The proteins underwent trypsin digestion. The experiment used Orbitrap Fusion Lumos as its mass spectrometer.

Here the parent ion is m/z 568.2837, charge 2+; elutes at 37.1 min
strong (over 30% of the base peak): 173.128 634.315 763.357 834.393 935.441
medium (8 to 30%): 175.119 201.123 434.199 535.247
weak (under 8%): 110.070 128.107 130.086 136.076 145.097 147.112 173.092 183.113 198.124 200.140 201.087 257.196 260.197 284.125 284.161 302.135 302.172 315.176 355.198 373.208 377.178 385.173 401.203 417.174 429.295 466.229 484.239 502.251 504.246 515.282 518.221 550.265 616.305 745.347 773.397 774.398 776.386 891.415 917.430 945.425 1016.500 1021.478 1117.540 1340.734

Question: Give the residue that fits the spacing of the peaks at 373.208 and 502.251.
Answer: A difference of 129.043 is observed; it matches glutamate (E), residue mass 129.043.

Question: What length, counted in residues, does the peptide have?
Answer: 11 residues long.

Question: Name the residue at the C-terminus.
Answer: Arginine, symbol R.

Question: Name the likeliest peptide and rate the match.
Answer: TVTAEVTGSDR
Probability correct: 0.99
Lower-ranked matches: none in contention

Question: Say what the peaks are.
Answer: 175.119 -> y1 | 377.178 -> y3 | 434.199 -> y4 | 535.247 -> y5 | 634.315 -> y6 | 763.357 -> y7 | 834.393 -> y8 | 935.441 -> y9 | 201.123 -> b2 | 302.172 -> b3 | 373.208 -> b4 | 502.251 -> b5 | 417.174 -> y4-NH3 | 518.221 -> y5-NH3 | 616.305 -> y6-H2O | 745.347 -> y7-H2O | 917.430 -> y9-H2O | 1016.500 -> y10-H2O | 183.113 -> b2-H2O | 284.161 -> b3-H2O | 355.198 -> b4-H2O | 484.239 -> b5-H2O | 173.128 -> a2 | 145.097 -> internal-TA-CO | 173.092 -> internal-TA | 201.087 -> internal-AE | 284.125 -> internal-TAE-H2O | 302.135 -> internal-TAE | 401.203 -> internal-VTAE

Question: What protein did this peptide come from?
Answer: Uncharacterized protein (g.29661, A0A1B6FS21, Cuerna arida), residues 101 to 111.

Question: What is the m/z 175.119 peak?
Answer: m/z 175.119 = y1; the last residue (R), charge 1+.